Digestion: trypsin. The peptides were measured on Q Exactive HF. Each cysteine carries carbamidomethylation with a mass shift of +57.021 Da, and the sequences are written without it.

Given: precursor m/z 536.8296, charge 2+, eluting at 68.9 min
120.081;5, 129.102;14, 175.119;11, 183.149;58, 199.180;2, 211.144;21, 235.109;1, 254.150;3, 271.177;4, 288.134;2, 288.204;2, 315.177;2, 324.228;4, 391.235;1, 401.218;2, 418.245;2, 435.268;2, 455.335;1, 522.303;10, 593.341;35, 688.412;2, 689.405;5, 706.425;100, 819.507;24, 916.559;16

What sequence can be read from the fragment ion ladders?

For precursor m/z 536.8296 and charge 2+: neutral mass 1071.645 Da.

y series, read from the C-terminus, starting from water plus a proton (19.018):
y1 175.119: +156.101 = R
y2 288.204: +113.085 = L/I
y3 435.268: +147.064 = F
y4 522.303: +87.035 = S
y5 593.341: +71.038 = A
y6 706.425: +113.084 = L/I
y7 819.507: +113.082 = L/I
y8 916.559: +97.052 = P
Intact peptide (MH+) less the final y ion: 156.09 = a mass that would fit R, or G + V

These singly charged ions give only part of the sequence: <156.09>PLLASFLR. I and L are not distinguished.

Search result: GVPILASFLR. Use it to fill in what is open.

The gap of 156.09 is GV, calculated 156.090.
Calculated mass 1071.644 Da; observed 1071.645 Da.

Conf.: very strong, 99%
Peak identities:
175.119,y1
288.204,y2
435.268,y3
522.303,y4
593.341,y5
706.425,y6
819.507,y7
916.559,y8
254.150,b3
271.177,y2-NH3
418.245,y3-NH3
688.412,y6-H2O
689.405,y6-NH3
129.102,a2
183.149,PI-CO internal
211.144,PI internal
235.109,SF internal
324.228,PIL internal
120.081,immonium F